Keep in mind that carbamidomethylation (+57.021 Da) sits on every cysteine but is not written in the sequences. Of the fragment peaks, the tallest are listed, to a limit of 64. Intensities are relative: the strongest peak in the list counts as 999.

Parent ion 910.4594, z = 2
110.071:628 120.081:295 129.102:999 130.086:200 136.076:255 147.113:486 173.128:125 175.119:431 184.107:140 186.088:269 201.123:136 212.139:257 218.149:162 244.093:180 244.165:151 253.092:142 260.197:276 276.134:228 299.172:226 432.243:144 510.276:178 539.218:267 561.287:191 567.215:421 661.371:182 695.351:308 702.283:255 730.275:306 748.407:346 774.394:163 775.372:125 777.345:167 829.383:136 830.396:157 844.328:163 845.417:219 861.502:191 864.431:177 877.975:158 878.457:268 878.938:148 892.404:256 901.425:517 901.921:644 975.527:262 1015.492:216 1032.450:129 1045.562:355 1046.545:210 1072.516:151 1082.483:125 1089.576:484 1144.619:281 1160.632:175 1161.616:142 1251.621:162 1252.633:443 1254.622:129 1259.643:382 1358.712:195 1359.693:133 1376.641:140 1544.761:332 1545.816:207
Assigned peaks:
147.113 y1 +K
260.197 y2 +L
432.243 y4 +GD
561.287 y5 +E
774.394 y7 +NV
1045.562 y10 +SLA
1144.619 y11 +V
1358.712 y13 +VD
1544.761 y15 +GE
276.134 b2 +M(+15.99)K
775.372 b7
1259.643 b12
129.102 y1-H2O
130.086 y1-NH3
212.139 b2-CH4SO
878.457 precursor-CH4SO^2+
299.172 LAN internal
Best hit: M(+15.99)KGEVDVSLANVEGDLK (0.99)
Modified residues: oxidation on M1; Mass error: +0.5 ppm; Intensity explained: 31%; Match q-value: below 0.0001; Source protein: Neuroblast differentiation-associated protein AHNAK (AHNAK, Q09666); Residues: 3233-3249; Protein's organism: Homo sapiens; Order not fixed by the main ion series: M1-K2, G3-E4, V5-D6, S8-A10, N11-V12, G14-D15

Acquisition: The biological source of the sample is Homo sapiens. Recorded for this sample: material: integrin adhesion complexes from keratinocytes; time: 72 h culture; extract: DTBP-crosslinked integrin adhesion complex isolation, in-gel trypsin digestion. Protein cleavage by trypsin. Mass spectrometer: Q Exactive HF.